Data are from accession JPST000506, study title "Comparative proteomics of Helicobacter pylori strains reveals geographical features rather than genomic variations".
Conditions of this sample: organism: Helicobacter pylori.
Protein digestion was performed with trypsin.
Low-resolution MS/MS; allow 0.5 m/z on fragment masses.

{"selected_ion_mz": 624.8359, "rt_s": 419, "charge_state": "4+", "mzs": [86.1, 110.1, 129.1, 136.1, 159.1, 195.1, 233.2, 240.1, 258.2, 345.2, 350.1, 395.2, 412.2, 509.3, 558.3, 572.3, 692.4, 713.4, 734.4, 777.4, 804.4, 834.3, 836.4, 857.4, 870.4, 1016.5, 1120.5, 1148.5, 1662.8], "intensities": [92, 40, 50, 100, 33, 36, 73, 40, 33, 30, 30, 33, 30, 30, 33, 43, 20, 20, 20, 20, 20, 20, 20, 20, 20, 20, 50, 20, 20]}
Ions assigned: 86.1 [immonium L/I], 110.1 [immonium H], 129.1 [b2²⁺ or y2²⁺], 195.1 [b3²⁺], 233.2 [y4²⁺], 240.1 [b2-NH3 or y2-NH3], 412.2 [y7²⁺], 804.4 [y14²⁺ or y7-H2O], 1016.5 [b18²⁺], 1120.5 [y20²⁺ or b20²⁺]
Proposed peptide: KKMDALDSNLLAFLNQQTHATH (good)
Elemental formula: C108H174N32O34S
Calculated mass: 2495.2591 Da
Precursor error: +22.2 ppm
Intensity explained: 44%
Source protein: Uncharacterized protein (ECC12_04330, A0A438PTY9)
Position in protein: 104-125